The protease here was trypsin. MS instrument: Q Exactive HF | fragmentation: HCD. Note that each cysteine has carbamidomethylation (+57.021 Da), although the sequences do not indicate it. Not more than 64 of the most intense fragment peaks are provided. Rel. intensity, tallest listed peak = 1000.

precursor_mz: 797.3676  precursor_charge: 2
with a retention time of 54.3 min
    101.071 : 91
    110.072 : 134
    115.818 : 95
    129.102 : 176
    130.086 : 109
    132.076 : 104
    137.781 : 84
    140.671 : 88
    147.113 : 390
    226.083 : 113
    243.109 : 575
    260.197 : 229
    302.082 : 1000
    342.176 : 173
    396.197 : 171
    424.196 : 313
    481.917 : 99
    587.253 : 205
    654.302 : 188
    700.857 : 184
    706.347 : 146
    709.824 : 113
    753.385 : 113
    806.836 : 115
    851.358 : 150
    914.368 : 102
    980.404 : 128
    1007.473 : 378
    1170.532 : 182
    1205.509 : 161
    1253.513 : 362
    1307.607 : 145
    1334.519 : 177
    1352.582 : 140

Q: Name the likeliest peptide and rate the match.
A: SAQHYTEAAMDEIK (0.99)

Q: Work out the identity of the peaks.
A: 101.071 (imm. Q); 110.072 (imm. H); 129.102 (y(1)-H2O); 130.086 (y(1)-NH3); 147.113 (y(1)); 260.197 (y(2)); 396.197 (a(4)); 424.196 (b(4)); 587.253 (b(5)); 654.302 (y(11)^2); 706.347 (y(6)); 709.824 (y(12)-NH3^2); 1007.473 (y(9)); 1170.532 (y(10)); 1205.509 (b(11)); 1307.607 (y(11)); 1334.519 (b(12))

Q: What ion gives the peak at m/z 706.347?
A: The m/z 706.347 peak is y(6), meaning the last 6 residues (AMDEIK), charge 1+.

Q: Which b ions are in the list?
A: b4, b5, b11 and b12.